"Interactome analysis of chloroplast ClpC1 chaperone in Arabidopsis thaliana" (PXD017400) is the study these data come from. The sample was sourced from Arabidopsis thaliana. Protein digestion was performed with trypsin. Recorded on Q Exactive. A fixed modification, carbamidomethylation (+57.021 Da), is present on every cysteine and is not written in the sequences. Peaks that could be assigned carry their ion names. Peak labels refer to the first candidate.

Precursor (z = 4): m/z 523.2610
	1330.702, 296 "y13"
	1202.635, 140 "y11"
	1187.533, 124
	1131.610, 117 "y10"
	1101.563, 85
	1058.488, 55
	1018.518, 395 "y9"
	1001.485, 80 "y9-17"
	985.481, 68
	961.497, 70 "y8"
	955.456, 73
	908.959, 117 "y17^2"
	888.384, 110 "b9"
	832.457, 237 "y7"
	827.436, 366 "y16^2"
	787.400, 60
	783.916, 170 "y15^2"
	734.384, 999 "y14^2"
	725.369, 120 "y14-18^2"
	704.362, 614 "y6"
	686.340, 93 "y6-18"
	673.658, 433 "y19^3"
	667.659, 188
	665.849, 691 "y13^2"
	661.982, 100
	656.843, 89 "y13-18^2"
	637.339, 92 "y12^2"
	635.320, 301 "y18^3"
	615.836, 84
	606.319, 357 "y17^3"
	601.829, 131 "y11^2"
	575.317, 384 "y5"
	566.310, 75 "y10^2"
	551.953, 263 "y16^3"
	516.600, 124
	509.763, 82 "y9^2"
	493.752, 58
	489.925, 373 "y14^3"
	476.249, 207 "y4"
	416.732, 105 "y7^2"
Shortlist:
1. AN(deam)SYSVHGAALGEKEVEATR, probability 95%
Modified residues: deamidation on N2
Elemental formula: C88H140N26O33
Monoisotopic mass: 2089.0076 Da
Precursor mass error: +3.5 ppm
Backbone bonds with an ion: 16 of 19
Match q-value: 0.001
Order not fixed by the main ion series: E17-R20